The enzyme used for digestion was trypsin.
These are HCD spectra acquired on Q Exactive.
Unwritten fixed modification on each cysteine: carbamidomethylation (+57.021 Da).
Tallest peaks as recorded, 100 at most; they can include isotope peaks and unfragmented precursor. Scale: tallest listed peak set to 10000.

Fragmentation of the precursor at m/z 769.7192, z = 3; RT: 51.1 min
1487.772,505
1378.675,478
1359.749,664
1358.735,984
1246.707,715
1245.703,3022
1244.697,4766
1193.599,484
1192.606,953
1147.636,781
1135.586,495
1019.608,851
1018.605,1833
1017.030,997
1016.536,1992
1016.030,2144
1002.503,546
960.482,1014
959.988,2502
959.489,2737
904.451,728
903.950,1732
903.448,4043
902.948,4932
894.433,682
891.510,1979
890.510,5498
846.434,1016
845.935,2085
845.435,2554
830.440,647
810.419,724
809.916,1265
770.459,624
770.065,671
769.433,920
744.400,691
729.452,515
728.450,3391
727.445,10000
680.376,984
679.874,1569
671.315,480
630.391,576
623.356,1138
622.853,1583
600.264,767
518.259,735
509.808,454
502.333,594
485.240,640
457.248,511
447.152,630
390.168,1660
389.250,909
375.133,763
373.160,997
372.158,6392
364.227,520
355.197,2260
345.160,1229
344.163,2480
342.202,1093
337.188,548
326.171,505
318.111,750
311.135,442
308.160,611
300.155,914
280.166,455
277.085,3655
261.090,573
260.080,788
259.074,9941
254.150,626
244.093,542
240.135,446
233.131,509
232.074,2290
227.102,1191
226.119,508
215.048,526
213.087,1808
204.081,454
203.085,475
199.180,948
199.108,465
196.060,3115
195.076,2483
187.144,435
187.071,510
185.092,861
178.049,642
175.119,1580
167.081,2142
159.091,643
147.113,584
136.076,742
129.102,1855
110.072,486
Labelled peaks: 175.119 y1 +R | 389.250 y3 +TI | 502.333 y4 +L | 630.391 y5 +Q | 727.445 y6 +P | 364.227 y6(2+) | 890.510 y7 +Y | 1018.605 y8 +K | 509.808 y8(2+) | 1147.636 y9 +E | 1244.697 y10 +P | 622.853 y10(2+) | 1358.735 y11 +N | 679.874 y11(2+) | 1487.772 y12 +E | 744.400 y12(2+) | 809.916 y13(2+) +M | 845.435 y14(2+) +A | 902.948 y15(2+) +D | 959.489 y16(2+) +L | 1016.030 y17(2+) +L | 277.085 b2 +EM(ox) | 390.168 b3 +L | 894.433 y15-NH3(2+) | 213.087 b2-CH4SO | 259.074 b2-H2O | 326.171 b3-CH4SO | 372.158 b3-H2O | 485.240 b4-H2O | 600.264 b5-H2O | 187.071 internal DA | 199.108 internal PE-CO | 203.085 internal AM | 226.119 internal PQ | 227.102 internal PE | 244.093 internal EN | 261.090 internal ME | 300.155 internal LDA | 318.111 internal DAM | 337.188 internal PEK-H2O | 342.202 internal LLD | 355.197 internal PEK | 375.133 internal MEN | 447.152 internal DAME | 518.259 internal PEKY | 136.076 Imm-Y | 260.080 b2-H2O 13C | 373.160 b3-H2O 13C | 623.356 y10(2+) 13C | 680.376 y11(2+) 13C | 728.450 y6 13C | 729.452 y6 13C2 | 810.419 y13(2+) 13C | 845.935 y14(2+) 13C | 846.434 y14(2+) 13C2 | 891.510 y7 13C | 903.448 y15(2+) 13C | 903.950 y15(2+) 13C2 | 904.451 y15(2+) 13C3 | 959.988 y16(2+) 13C | 960.482 y16(2+) 13C2 | 1016.536 y17(2+) 13C | 1017.030 y17(2+) 13C2 | 1019.608 y8 13C | 1245.703 y10 13C | 1246.707 y10 13C2 | 1359.749 y11 13C
Peptide candidates:
1. EM(ox)LLDAMENPEKYPQLTIR (0.99)
Mods: oxidation on M2; Calculated mass: 2306.1287 Da; Intensity explained: 79%; Bond coverage: 16 of 18; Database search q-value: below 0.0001; Measured neutral mass: 2306.136 Da; Residues the ladder does not order: E1-M2, T17-I18